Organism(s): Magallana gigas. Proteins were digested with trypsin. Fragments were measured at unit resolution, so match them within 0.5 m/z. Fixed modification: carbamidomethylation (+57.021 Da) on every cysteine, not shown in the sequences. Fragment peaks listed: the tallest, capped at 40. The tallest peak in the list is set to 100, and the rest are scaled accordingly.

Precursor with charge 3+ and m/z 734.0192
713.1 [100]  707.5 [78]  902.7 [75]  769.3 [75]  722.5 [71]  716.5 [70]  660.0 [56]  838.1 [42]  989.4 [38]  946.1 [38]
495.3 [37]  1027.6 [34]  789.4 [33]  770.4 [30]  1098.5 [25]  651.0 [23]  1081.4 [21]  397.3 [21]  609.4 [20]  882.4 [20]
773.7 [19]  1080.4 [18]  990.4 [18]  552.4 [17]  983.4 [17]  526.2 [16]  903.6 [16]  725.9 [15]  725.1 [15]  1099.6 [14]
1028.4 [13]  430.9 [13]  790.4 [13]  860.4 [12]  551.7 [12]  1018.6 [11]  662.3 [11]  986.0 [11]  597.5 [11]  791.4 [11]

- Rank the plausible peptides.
  RAFDDAIAELDTLNEESYK (99%)

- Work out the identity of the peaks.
  397.3 [y3], 430.9 [b8++], 495.3 [b9++], 526.2 [y4], 551.7 [b10++], 597.5 [y10-H2O++], 609.4 [b11++], 651.0 [b12-H2O++], 660.0 [b12++], 707.5 [b13-H2O++], 716.5 [b13++], 769.3 [y6], 770.4 [y6 iso1], 773.7 [b14++], 789.4 [b7], 790.4 [b7 iso1], 838.1 [b15++], 860.4 [b8], 882.4 [y7], 902.7 [b16++], 946.1 [b17++], 983.4 [y8], 989.4 [b9], 990.4 [b9 iso1], 1018.6 [b18-H2O++], 1027.6 [b18++], 1081.4 [y9-NH3], 1098.5 [y9], 1099.6 [y9 iso1]

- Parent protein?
  14-3-3 protein zeta (CGI_10014966, K1P9N7), residues 253 to 271; number of other genes with the same peptide: 1.

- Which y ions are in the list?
  y3, y4, y6, y7, y8 and y9.

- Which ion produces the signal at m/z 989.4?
  Ion b9 is the peak at m/z 989.4: the first 9 residues (RAFDDAIAE), charge 1+.